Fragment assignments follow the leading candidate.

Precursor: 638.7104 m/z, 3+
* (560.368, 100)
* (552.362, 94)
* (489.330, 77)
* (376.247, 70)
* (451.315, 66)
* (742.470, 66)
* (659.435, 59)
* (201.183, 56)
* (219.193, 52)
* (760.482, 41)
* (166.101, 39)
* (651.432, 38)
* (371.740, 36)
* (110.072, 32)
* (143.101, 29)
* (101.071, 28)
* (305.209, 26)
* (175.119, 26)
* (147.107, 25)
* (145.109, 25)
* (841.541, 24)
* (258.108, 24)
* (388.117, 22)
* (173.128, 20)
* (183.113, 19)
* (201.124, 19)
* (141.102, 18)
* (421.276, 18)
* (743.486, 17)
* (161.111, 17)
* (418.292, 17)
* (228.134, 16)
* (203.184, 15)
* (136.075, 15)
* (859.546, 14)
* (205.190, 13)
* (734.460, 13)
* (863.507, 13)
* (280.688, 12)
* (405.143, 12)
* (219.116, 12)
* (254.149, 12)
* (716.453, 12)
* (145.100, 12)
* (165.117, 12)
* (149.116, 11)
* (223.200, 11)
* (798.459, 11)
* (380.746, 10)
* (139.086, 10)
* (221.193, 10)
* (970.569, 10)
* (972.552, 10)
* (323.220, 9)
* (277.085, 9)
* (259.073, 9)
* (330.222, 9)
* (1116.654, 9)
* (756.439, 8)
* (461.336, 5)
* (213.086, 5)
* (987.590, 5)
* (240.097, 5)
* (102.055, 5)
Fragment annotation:
- 451.315: y1
- 552.362: y2
- 651.432: y3
- 798.459: y4
- 376.247: b1
- 489.330: b2
- 560.368: b3
- 659.435: b4
- 760.482: b5
- 859.546: b6
- 1116.654: b8
- 863.507: y5-CH4SO
- 742.470: b5-H2O
- 841.541: b6-H2O
- 461.336: a2
- 173.128: int. VT-CO
- 183.113: int. VT-H2O
- 201.124: int. VT
- 228.134: int. VQ
- 240.097: int. QE-H2O
- 258.108: int. QE
- 259.073: int. EM[Oxidation]-H2O
- 277.085: int. EM[Oxidation]
- 405.143: int. QEM[Oxidation]
- 101.071: imm(Q)
- 102.055: imm(E)
- 305.209: intact tag
Match: [iTRAQ8plex]-AIAVTVQEM[Oxidation]VTK[iTRAQ8plex] [0.99]
Elemental formula: C70[13C]14H148N20[15N]2O25S
Theoretical neutral mass: 1913.1117 Da
Precursor mass error: -1.2 ppm
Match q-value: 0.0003
Order not fixed by the main ion series: Q7-E8

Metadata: Peptides were generated by digestion with trypsin. The instrument used was Q Exactive.